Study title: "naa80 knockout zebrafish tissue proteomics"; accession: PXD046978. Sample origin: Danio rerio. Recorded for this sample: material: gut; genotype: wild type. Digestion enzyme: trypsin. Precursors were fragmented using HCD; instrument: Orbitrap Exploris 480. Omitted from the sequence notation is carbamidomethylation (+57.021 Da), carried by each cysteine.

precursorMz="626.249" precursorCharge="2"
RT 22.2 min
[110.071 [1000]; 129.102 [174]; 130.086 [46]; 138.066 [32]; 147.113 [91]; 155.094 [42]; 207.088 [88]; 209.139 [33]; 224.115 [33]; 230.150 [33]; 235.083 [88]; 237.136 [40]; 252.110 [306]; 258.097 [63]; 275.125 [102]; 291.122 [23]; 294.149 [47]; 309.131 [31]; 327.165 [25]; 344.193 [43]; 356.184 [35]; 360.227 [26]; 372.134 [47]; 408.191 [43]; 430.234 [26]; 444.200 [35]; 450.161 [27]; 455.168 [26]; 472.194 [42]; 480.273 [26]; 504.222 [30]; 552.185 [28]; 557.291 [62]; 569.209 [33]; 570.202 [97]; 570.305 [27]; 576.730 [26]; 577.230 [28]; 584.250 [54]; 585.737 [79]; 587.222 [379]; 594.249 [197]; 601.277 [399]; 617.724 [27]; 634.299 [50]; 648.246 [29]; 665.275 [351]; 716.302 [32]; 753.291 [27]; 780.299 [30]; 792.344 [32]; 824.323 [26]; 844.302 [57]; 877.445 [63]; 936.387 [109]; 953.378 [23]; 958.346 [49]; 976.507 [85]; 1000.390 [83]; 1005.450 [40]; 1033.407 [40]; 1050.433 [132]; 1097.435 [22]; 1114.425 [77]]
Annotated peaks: 147.113 = y1 +K, 294.149 = y2 +M(ox), 408.191 = y3 +N, 665.275 = y5 +PC, 780.299 = y6 +D, 1000.390 = y8 +GY, 1114.425 = y9 +N, 252.110 = b2 +HN, 309.131 = b3 +G, 472.194 = b4 +Y, 587.222 = b5 +D, 844.302 = b7 +PC, 958.346 = b8 +N, 129.102 = y1-H2O, 130.086 = y1-NH3, 230.150 = y2-CH4SO, 344.193 = y3-CH4SO, 504.222 = y4-CH4SO, 601.277 = y5-CH4SO, 648.246 = y5-NH3, 716.302 = y6-CH4SO, 936.387 = y8-CH4SO, 1050.433 = y9-CH4SO, 235.083 = b2-NH3, 291.122 = b3-H2O, 455.168 = b4-NH3, 569.209 = b5-H2O, 224.115 = a2, 444.200 = a4, 594.249 = parent-CH4SO++, 372.134 = int. PCN, 450.161 = int. NGYD, 110.071 = immonium H
Leading candidate: HNGYDPCNM(ox)K (99%)
Elemental formula: C50H74N16O18S2 | Calculated mass: 1250.4808 Da | Backbone bonds with an ion: 8 of 9 | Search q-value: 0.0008 | Protein: Creatine kinase U-type, mitochondrial (ckmt1, Q7ZUN7) | Position in protein: 131-140 | Organism: Danio rerio | Observed mass: 1250.483 Da | Order not fixed by the main ion series: P6-C7